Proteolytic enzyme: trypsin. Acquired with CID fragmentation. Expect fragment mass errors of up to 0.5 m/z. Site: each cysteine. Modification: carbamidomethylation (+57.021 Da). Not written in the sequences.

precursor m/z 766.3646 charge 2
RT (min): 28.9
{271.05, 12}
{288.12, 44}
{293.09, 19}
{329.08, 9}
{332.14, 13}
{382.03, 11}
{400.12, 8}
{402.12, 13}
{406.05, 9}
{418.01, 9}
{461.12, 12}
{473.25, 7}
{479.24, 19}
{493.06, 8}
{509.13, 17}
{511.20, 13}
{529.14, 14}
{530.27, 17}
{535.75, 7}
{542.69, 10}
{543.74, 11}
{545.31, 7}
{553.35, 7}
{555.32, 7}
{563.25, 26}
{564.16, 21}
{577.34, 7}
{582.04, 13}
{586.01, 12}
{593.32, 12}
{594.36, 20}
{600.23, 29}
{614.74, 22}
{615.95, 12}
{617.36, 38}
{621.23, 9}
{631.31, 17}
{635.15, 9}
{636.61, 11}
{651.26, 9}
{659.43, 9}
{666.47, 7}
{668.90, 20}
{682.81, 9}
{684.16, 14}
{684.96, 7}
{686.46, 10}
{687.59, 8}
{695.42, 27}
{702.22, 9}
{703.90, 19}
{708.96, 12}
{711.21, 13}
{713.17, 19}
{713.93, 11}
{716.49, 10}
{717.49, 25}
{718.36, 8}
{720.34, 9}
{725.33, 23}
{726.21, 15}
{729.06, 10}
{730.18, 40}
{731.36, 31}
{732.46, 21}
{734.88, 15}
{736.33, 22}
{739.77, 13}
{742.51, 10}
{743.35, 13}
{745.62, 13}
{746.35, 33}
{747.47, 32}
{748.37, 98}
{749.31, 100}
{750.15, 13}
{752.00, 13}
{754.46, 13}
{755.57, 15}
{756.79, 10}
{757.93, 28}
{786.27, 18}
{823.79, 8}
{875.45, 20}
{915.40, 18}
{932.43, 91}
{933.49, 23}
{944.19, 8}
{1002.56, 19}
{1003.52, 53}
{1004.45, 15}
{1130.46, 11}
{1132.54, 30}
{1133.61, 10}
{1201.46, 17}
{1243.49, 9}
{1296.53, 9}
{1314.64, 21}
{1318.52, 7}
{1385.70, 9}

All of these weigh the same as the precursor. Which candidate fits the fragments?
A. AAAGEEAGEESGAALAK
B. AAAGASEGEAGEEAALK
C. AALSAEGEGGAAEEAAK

Selected: A, AAAGEEAGEESGAALAK. Matches (b and y ions) = 24 for A, 10 for B and 12 for C.

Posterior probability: 0.99
Peak labels: 271.05 is b4, 400.12 is b5, 402.12 is y4, 473.25 is y5, 511.20 is b6-H2O, 529.14 is b6, 530.27 is y6, 600.23 is b7, 617.36 is y7, 631.31 is y13++, 695.42 is y15++, 746.35 is y8, 786.27 is b9, 875.45 is y9, 915.40 is b10, 932.43 is y10, 933.49 is y10 M+1, 1003.52 is y11, 1004.45 is y11 M+1, 1130.46 is b13, 1132.54 is y12, 1133.61 is y12 M+1, 1201.46 is b14, 1296.53 is b15-H2O, 1314.64 is b15, 1318.52 is y14, 1385.70 is b16